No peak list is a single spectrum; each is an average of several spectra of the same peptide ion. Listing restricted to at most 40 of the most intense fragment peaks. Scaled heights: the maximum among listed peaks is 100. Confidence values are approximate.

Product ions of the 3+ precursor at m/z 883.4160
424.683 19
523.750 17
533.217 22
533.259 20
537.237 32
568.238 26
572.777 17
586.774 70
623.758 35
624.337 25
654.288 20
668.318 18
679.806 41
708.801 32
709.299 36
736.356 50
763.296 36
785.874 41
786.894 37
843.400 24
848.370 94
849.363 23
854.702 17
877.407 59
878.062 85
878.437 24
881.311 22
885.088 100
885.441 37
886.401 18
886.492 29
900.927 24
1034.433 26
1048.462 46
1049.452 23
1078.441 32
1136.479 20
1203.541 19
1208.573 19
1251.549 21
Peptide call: RSDNHHTPQVWLVDSIDDEEQK (prob. 0.90)
Chemical formula: C112H170N34O41 | Calculated monoisotopic mass: 2647.2263 Da | Intensity explained: 48% | Order not fixed by the main ion series: R1-T7, P8-Q9, S15-I16, E19-Q21
Peak assignments:
y4: 533.259
y6: 763.296
y9: 1078.441
y15^2+: 900.927
b7: 848.370
b7^2+: 424.683
b9^2+: 537.237
b10^2+: 586.774
b11^2+: 679.806
b12^2+: 736.356
b13^2+: 785.874
b14^2+: 843.400
b21^2+: 1251.549
y19-H2O^2+: 1136.479
b18-H2O^2+: 1049.452
precursor-H2O^3+: 877.407
int(PQVWL): 624.337
b7 isotope: 849.363

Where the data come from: The sample analysed here came from Zea mays. Fragmentation by CID.